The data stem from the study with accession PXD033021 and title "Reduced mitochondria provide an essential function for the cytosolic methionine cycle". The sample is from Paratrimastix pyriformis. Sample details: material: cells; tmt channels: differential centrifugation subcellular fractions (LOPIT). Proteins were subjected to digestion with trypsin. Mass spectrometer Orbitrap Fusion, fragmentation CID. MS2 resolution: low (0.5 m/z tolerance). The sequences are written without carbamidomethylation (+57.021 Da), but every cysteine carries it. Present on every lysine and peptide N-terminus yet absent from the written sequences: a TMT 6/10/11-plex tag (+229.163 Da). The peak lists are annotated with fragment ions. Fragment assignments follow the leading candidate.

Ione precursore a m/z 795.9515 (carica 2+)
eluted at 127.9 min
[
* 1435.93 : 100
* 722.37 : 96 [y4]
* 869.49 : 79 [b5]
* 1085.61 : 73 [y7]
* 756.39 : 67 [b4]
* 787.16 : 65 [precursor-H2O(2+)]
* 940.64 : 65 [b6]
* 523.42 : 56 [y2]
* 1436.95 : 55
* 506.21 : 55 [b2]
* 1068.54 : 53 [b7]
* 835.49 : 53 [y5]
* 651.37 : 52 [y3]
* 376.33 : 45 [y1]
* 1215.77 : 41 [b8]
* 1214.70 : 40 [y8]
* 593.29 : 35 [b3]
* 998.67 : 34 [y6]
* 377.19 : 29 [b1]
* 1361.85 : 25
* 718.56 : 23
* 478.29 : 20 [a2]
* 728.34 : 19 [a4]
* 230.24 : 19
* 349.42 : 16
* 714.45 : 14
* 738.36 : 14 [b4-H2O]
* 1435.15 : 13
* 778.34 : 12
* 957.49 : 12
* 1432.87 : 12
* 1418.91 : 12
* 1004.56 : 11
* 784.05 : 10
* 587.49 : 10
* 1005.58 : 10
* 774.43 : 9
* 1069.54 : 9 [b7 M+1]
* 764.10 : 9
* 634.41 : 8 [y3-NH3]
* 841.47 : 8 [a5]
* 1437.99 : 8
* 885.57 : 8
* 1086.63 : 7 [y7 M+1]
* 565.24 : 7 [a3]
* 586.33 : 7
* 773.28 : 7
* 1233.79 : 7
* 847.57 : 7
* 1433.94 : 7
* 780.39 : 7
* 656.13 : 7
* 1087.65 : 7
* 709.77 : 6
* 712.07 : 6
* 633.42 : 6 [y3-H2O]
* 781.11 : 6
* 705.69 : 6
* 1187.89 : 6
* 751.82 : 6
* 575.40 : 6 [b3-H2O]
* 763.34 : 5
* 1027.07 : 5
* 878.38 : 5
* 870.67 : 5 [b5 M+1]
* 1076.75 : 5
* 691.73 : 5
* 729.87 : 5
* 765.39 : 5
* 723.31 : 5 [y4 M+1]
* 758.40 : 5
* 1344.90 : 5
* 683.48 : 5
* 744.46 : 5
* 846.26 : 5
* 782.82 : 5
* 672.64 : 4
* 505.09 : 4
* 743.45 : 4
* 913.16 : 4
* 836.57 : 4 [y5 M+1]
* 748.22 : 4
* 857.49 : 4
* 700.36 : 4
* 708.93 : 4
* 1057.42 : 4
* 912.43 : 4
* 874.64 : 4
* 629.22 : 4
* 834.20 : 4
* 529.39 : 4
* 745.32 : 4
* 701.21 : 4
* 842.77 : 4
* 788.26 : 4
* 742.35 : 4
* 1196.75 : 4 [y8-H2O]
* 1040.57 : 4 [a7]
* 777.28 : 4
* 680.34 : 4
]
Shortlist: {"FESYLAQFK": "99%"}
Precursor mass error: +1.6 ppm | Share of listed intensity explained: 63% | Backbone bonds with an ion: 8 of 8 | Taxon: Paratrimastix pyriformis | Stretches of unproven order: none